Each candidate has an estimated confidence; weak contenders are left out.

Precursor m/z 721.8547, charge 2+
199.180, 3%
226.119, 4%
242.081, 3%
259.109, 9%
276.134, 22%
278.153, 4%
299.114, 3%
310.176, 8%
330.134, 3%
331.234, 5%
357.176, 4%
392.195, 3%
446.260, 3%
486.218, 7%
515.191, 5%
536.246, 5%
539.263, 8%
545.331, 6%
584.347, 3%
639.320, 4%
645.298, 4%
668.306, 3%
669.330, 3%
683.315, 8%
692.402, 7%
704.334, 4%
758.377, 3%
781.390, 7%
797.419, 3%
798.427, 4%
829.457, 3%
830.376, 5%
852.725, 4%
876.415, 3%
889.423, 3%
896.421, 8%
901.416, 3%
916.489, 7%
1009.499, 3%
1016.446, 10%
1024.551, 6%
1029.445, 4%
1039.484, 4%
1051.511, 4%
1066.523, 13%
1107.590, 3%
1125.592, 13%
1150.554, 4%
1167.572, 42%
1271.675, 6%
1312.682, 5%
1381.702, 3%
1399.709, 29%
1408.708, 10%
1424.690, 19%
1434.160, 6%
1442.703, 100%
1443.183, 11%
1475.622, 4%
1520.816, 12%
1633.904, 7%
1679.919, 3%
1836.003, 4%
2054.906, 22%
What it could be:
* FQTGLDLEFNKM (confidence 0.99)
Modifications: none
Formula: C65H99N15O20S
Intensity explained: 43%
From protein: Vitellogenin (NEMVEDRAFT_v1g205229, A7S177)
Location: 724-735
Taxon: Nematostella vectensis
Precursor neutral mass: 1441.695 Da
Specificity: one end was not made by the enzyme
Residues whose order the peaks leave open: F1-Q2, K11-M12
Matched peaks:
- b2-17, 259.109
- b2, 276.134
- y2, 278.153
- y3, 392.195
- y4, 539.263
- y5, 668.306
- b7-17, 758.377
- y6, 781.390
- y7, 896.421
- y8, 1009.499
- b9, 1051.511
- y9, 1066.523
- y10-17, 1150.554
- y10, 1167.572
- precursor, 1442.703

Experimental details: Sample source (organism): Nematostella vectensis. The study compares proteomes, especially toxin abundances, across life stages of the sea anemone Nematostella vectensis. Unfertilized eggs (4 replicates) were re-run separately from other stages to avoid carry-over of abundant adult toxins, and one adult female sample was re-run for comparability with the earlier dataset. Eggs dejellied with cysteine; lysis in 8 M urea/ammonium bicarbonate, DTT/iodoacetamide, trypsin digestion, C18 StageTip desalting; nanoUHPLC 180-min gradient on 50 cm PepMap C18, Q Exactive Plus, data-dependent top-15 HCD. The digestion used trypsin. Fragment m/z values are singly charged equivalents where a charge could be assigned, and as recorded otherwise.